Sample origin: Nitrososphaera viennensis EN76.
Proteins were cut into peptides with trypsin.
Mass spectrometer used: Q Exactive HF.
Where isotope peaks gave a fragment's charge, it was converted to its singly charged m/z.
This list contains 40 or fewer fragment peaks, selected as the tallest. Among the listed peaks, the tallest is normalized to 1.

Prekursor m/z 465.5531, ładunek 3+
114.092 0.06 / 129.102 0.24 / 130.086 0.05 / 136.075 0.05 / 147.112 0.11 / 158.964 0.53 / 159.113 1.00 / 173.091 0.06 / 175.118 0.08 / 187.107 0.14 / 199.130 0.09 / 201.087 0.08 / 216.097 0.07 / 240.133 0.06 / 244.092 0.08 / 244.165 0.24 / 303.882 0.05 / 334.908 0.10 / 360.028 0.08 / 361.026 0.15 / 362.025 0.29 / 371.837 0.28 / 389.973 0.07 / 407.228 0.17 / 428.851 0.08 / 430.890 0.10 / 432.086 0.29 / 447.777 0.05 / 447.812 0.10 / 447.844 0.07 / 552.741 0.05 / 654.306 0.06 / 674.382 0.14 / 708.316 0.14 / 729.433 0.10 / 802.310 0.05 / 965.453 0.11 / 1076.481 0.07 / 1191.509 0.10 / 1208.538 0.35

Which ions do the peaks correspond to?
147.112 = y1+ | 244.165 = y2+ | 407.228 = y3+ | 708.316 = y6+ | 965.453 = y8+ | 1208.538 = y10+ | 654.306 = y11++ | 187.107 = b2+ | 129.102 = y1-H2O+ | 130.086 = y1-NH3+ | 1076.481 = y9-H2O+ | 1191.509 = y10-NH3+ | 159.113 = a2+ | 216.097 = internal NE-CO | 244.092 = internal NE | 136.075 = imm Y

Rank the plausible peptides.
SVNEEKDADYPK (confidence 99%)